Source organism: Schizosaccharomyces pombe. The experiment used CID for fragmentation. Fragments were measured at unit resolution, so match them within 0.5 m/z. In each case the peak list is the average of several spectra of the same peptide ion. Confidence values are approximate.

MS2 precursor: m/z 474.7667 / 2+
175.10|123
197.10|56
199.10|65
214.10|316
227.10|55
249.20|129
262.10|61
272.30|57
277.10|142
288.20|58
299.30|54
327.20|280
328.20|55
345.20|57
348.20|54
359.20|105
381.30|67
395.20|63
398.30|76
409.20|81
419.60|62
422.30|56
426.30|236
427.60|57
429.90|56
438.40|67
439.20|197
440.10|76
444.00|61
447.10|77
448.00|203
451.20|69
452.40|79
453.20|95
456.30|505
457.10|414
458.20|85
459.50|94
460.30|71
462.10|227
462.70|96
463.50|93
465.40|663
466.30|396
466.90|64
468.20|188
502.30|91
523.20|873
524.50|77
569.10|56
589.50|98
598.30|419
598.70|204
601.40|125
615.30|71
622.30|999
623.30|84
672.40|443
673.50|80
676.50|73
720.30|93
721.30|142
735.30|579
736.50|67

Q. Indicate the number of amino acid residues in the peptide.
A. It contains 8 residues.

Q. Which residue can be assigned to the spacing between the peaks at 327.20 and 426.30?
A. The separation is 99.10, consistent with valine (V) at residue mass 99.07.

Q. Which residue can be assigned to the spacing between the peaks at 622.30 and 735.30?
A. The gap comes to 113.00. The residue that fits is leucine or isoleucine (L/I), residue mass 113.08.

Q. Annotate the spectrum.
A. 175.10 = y1 | 197.10 = b2-NH3 | 214.10 = b2 | 262.10 = y4 2+ | 327.20 = b3 | 398.30 = a4 | 409.20 = b4-NH3 | 426.30 = b4 | 523.20 = y4 | 622.30 = y5 | 623.30 = y5 isotope | 735.30 = y6

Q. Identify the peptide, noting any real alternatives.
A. VNIVGQYR (0.98)

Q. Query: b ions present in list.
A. b2, b3 and b4.

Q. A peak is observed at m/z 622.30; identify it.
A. The ion at m/z 622.30 is y5, corresponding to the last 5 residues (VGQYR), charge 1+.

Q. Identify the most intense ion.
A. That peak, m/z 622.30, is y5: the last 5 residues (VGQYR), charge 1+.

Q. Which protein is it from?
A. DNA replication licensing factor mcm3 (mcm3, P30666), residues 240 to 247.